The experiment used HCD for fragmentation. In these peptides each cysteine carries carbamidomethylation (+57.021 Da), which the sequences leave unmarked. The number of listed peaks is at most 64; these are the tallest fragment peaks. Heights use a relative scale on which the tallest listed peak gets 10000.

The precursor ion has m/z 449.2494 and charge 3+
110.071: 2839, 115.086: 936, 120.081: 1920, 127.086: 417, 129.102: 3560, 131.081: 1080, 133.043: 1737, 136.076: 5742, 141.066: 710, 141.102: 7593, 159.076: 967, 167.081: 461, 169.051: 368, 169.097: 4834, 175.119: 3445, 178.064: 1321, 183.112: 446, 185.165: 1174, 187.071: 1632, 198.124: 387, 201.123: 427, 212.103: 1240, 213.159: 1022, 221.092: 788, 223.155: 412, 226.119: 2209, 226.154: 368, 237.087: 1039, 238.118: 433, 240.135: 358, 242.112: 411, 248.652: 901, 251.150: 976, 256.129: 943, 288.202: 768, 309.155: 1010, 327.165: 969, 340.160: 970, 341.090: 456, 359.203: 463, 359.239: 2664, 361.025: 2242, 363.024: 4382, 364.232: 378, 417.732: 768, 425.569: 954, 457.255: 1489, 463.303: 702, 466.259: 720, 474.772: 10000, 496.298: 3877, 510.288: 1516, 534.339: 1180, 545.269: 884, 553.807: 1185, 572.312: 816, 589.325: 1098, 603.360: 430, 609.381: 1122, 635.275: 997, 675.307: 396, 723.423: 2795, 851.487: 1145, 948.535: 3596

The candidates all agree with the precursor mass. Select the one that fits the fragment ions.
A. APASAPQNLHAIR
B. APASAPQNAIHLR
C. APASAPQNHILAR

APASAPQNLHAIR, listed as A. Matched b and y ion counts: 16 for A, 13 for B and 13 for C.

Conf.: very high
Identified fragments: 474.772 (y8^2), 141.102 (a2), 169.097 (b2), 496.298 (y4), 948.535 (y8), 175.119 (y1), 110.071 (Imm-H), 723.423 (y6), 359.239 (y3), 226.119 (int(PQ)), 510.288 (y9^2), 553.807 (y10^2), 851.487 (y7), 609.381 (y5), 589.325 (y11^2), 131.081 (int(AS-CO)), 309.155 (b4-H2O), 251.150 (int(LH)), 340.160 (int(PQN)), 327.165 (b4), 159.076 (int(AS)), 425.569 (y12^3), 256.129 (int(PAS)), 248.652 (y4^2), 288.202 (y2), 417.732 (y7-NH3^2), 466.259 (y8-NH3^2), 141.066 (int(AS-H2O)), 238.118 (int(PAS-H2O)), 223.155 (int(LH-CO)), 198.124 (int(PQ-CO)), 240.135 (b3)